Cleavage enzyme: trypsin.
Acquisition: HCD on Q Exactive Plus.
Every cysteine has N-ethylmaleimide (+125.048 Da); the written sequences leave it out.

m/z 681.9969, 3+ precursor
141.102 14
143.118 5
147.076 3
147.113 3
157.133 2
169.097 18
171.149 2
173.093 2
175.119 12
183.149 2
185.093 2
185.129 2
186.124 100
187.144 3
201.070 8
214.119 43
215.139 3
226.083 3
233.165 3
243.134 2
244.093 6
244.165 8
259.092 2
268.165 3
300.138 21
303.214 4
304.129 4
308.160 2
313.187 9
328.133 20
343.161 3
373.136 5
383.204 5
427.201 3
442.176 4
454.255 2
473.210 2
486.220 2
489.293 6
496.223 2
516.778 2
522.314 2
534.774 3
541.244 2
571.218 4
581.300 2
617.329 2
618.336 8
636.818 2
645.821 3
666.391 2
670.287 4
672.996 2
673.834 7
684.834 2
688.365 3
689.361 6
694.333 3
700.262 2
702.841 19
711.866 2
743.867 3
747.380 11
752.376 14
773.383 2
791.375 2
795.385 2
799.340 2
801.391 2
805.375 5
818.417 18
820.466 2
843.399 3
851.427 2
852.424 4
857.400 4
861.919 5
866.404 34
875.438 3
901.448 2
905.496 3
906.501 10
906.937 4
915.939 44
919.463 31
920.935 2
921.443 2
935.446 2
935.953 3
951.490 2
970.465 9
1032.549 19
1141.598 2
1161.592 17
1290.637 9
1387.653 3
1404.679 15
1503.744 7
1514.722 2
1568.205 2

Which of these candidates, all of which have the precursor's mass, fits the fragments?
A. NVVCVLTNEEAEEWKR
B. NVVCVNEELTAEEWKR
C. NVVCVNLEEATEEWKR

Answer: B
Matched b and y ions per candidate: 16 for A, 23 for B and 18 for C.

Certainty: 0.99
Ions assigned: int. TA = 173.093, y1 = 175.119, a2 = 186.124, int. LT-CO = 187.144, b2 = 214.119, int. LT = 215.139, int. NE-H2O = 226.083, int. EL = 243.134, int. NE = 244.093, int. EE = 259.092, int. VC-CO = 300.138, y2 = 303.214, b3 = 313.187, int. VC = 328.133, int. VNE = 343.161, int. NEE = 373.136, int. VVC = 427.201, int. CVN = 442.176, int. NEEL = 486.220, y3 = 489.293, y8^2 = 516.778, b4 = 541.244, int. CVNE = 571.218, y9^2 = 581.300, y4 = 618.336, y10-H2O^2 = 636.818, y10^2 = 645.821, y11-NH3^2 = 694.333, y11^2 = 702.841, y12-NH3^2 = 743.867, y5 = 747.380, y12^2 = 752.376, y6-NH3 = 801.391, y6 = 818.417, y13-H2O^2 = 857.400, y13^2 = 866.404, y7-H2O = 901.448, y14-H2O^2 = 906.937, y14^2 = 915.939, y7 = 919.463, b15^2 = 935.446, b15^2 13C = 935.953, y8 = 1032.549, y9 = 1161.592, y10 = 1290.637, y11-NH3 = 1387.653, y11 = 1404.679, y12 = 1503.744